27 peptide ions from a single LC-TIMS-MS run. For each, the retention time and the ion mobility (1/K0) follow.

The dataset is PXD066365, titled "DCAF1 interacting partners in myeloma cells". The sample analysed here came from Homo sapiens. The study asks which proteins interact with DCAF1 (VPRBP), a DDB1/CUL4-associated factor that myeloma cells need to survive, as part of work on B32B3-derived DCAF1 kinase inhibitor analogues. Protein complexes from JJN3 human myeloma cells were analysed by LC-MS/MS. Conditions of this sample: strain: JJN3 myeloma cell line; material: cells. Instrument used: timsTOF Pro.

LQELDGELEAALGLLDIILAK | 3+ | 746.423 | 119.2 min | 1.004
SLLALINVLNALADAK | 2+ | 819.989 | 118.8 min | 1.136
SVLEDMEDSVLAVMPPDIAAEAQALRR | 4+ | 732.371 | 116.9 min | 0.978
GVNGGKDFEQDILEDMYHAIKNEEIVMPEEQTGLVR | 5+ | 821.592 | 111.9 min | 1.006
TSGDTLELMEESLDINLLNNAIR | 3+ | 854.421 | 114.3 min | 1.044
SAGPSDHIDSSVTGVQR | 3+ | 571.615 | 45.0 min | 0.783
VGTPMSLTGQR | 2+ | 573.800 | 50.6 min | 0.858
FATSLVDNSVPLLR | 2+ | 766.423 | 93.8 min | 1.022
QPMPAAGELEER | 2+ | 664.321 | 52.4 min | 0.927
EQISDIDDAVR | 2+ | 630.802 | 58.9 min | 0.917
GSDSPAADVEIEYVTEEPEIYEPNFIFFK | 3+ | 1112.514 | 113.2 min | 1.064
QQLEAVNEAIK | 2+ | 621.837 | 52.3 min | 0.929
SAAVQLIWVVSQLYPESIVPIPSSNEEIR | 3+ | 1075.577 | 118.0 min | 1.163
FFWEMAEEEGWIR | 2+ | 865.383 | 108.0 min | 1.079
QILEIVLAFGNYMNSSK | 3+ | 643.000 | 113.3 min | 0.949
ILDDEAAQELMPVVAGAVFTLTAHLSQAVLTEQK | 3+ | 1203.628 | 119.0 min | 1.228
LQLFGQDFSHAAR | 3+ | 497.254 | 75.2 min | 0.790
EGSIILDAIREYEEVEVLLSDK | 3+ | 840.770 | 118.7 min | 1.034
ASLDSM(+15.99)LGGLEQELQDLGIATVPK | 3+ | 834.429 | 113.6 min | 1.027
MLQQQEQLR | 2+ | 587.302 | 39.6 min | 0.876
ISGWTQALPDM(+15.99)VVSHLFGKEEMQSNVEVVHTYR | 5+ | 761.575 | 101.9 min | 0.963
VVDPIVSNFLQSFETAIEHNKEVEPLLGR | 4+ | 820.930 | 115.3 min | 0.992
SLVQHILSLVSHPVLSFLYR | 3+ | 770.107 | 115.5 min | 0.947
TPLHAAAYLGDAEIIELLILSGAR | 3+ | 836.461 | 115.4 min | 1.075
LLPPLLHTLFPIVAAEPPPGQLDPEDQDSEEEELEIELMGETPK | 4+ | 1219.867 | 116.8 min | 1.156
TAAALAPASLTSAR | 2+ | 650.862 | 58.6 min | 0.922
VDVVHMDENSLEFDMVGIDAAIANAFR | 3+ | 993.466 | 118.7 min | 1.035